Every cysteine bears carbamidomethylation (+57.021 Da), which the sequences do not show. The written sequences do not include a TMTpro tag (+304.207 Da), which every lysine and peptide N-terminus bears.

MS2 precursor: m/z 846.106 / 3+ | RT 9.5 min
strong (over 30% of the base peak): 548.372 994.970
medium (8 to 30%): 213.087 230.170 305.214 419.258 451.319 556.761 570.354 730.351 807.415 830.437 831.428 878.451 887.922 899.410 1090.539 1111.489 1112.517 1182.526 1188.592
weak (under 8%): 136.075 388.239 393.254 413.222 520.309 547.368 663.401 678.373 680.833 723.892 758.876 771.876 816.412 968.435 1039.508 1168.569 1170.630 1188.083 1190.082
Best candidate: NTGTEAPDYLATVDVDPK with a sodium ion in place of a proton (+21.982 Da); the site is not settled (strong)
Source protein: Methanethiol oxidase (SELENBP1, Q13228)
Precursor neutral mass: 2535.296 Da
Peak identities:
* 136.08 = Imm-Y
* 213.09 = int. PD
* 305.21 = cleaved tag
* 419.26 = b1
* 451.32 = y1
* 520.31 = b2
* 548.37 = y2
* 663.40 = y3
* 678.37 = b4
* 723.89 = y10^2+
* 807.42 = b5
* 878.45 = b6
* 1090.54 = b8
* 1170.63 = y8

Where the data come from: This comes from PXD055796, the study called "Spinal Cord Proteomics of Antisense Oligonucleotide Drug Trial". The specimen is from Homo sapiens. Experimental condition: run type: fraction series; material: spinal cord tissue; extract: high-pH reversed-phase peptide fraction; fraction: 56. Protein digestion was performed with trypsin. Run on Orbitrap Astral, fragmented with HCD.